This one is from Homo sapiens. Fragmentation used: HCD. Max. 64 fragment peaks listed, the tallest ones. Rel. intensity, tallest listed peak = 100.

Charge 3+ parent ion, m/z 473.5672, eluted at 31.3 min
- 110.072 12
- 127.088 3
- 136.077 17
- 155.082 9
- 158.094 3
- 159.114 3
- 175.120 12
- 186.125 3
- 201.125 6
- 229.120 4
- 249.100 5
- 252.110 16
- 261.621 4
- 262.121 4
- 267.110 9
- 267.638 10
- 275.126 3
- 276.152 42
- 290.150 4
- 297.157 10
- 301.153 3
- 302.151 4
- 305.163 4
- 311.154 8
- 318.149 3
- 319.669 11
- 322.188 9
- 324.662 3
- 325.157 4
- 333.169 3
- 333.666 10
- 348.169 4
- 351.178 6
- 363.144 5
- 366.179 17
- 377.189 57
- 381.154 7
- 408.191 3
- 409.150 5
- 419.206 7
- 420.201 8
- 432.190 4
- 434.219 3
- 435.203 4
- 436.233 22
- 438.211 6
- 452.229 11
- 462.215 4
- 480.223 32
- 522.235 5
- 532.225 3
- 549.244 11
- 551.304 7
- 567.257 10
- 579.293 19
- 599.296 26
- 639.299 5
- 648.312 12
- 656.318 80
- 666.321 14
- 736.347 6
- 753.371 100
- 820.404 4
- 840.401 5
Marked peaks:
110.072: imm H
127.088: int PG-CO
136.077: imm Y
155.082: int PG
158.094: y1-NH3
175.120: y1
201.125: a2
229.120: b2
249.100: int EH-H2O
252.110: int HN
262.121: int NF
267.110: int EH
290.150: b5²⁺
301.153: int NVS
305.163: y2-NH3
318.149: int PGY
322.188: y2
324.662: b6-H2O²⁺
333.666: b6²⁺
348.169: b3-H2O
351.178: int HNV
363.144: int EHN-H2O
366.179: b3
377.189: y6²⁺
381.154: int EHN
419.206: y3-NH3
432.190: int PGYN
436.233: y3
438.211: int HNVS
452.229: a4
462.215: b4-H2O
480.223: b4
579.293: b5
599.296: y4
639.299: y5-NH3
648.312: b6-H2O
656.318: y5
666.321: b6
736.347: y6-NH3
753.371: y6
820.404: b8
840.401: y7
Proposed peptides:
* VEHNVSPGYNFR | 99%
Elemental formula: C63H91N19O19
Theoretical neutral mass: 1417.6739 Da
Error: +4.2 ppm
Share of listed intensity explained: 78%
Cleavages seen: 10 of 11
From protein: P2X purinoceptor 4 (P2RX4, Q99571)
Protein positions: 284-295
Taxon: Homo sapiens
Neutral mass: 1417.680 Da